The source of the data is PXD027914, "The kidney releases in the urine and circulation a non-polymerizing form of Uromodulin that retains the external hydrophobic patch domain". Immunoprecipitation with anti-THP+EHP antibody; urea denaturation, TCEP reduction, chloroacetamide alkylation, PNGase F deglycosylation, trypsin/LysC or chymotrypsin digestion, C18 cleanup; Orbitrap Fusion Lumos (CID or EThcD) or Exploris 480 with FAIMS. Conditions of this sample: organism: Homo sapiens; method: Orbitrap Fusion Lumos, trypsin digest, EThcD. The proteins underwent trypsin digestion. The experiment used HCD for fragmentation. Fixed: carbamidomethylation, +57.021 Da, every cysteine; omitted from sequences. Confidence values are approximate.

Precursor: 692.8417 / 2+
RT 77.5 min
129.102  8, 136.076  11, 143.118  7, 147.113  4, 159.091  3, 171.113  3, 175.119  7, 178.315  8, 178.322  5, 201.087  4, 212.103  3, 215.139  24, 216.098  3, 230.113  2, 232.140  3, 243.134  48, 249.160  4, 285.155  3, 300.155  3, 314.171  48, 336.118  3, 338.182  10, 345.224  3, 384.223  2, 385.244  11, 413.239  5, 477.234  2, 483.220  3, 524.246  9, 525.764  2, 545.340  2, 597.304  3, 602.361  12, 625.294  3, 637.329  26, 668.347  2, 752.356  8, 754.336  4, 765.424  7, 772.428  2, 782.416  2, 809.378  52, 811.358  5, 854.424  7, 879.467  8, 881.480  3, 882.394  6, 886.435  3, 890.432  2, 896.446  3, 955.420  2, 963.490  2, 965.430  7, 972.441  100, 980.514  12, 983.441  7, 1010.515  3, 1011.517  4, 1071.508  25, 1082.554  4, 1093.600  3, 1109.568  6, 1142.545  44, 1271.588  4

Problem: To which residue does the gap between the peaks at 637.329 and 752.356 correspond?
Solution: That is a gap of 115.027, so it matches aspartate (D) (residue mass 115.027).

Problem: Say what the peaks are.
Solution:
175.119 → y(1)
338.182 → y(2)
524.246 → y(4)
637.329 → y(5)
752.356 → y(6)
809.378 → y(7)
972.441 → y(8)
1071.508 → y(9)
1142.545 → y(10)
1271.588 → y(11)
243.134 → b(2)
314.171 → b(3)
413.239 → b(4)
955.420 → y(8)-NH3
215.139 → a(2)
385.244 → a(4)
143.118 → int(AV-CO)
171.113 → int(AV)
201.087 → int(EA)
300.155 → int(EAV)
336.118 → int(YGD)
136.076 → Imm-Y

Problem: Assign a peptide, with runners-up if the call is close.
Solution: {"LEAVYGDLGEYR": "high"}
Likely co-fragmented peptide: HGITTDEGATLTNYGTVIGR/3 at m/z 692.68, with y(2) 232.140, y(3) 345.224, y(5) 545.340, y(6) 602.361, b(6) 625.294, b(7) 754.336, y(7) 765.424, b(8) 811.358, y(8) 879.467, b(9) 882.394, y(9) 980.514, b(10) 983.441, y(10) 1093.600